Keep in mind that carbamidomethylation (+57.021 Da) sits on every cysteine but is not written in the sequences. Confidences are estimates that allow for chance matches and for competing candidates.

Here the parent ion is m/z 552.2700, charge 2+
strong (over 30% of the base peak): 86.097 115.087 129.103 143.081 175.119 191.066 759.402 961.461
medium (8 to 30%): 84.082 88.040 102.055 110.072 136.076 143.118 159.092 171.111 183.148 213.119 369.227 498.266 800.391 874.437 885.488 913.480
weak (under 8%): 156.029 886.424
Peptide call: AASDIRDALDG 0.99
Calculated mass: 1102.5255 Da
Cleavages seen: 5 of 10
Measured neutral mass: 1102.525 Da
Matched peaks: 115.087 = a2, 86.097 = L/I immonium, 143.081 = b2, 191.066 = y2, 759.402 = y7, 961.461 = y9, 800.391 = b8, 88.040 = D immonium, 874.437 = y8, 913.480 = b9

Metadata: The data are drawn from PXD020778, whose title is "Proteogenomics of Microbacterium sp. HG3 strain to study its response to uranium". The origin of the sample is Microbacterium sp. The sample: strain: HG3. The sample was digested using trypsin. Instrument = Q Exactive HF.